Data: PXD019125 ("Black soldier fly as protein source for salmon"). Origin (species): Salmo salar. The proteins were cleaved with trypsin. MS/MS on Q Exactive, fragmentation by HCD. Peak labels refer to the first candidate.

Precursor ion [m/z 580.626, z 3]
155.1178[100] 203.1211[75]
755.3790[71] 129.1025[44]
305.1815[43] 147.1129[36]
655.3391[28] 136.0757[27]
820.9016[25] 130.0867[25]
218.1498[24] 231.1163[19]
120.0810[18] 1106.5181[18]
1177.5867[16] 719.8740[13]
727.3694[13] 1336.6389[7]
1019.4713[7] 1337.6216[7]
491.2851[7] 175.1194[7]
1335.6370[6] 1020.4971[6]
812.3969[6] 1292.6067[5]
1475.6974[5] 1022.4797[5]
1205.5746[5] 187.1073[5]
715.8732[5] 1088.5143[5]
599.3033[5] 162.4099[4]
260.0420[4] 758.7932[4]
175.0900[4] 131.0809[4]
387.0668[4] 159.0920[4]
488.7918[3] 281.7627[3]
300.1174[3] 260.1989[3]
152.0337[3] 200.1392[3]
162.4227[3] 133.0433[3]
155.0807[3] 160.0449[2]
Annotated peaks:
129.1025 → y(1)-18
130.0867 → y(1)-17
136.0757 → immonium Y
147.1129 → y(1)
187.1073 → int(SV)
200.1392 → y(2)-18
203.1211 → a(2)
218.1498 → y(2)
231.1163 → b(2)
305.1815 → y(3)
491.2851 → y(5)
655.3391 → y(11)(2+)
719.8740 → y(12)(2+)
755.3790 → y(13)(2+)
812.3969 → b(7)-17
820.9016 → y(14)(2+)
1022.4797 → y(9)-18
1336.6389 → b(11)
Best hit: VMAEIREQYESVSAK - almost certain, 99%
Elemental formula: C74H122N20O26S
Monoisotopic mass: 1738.8560 Da
Bonds covered: 9 of 14
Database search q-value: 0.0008
Precursor neutral mass: 1738.856 Da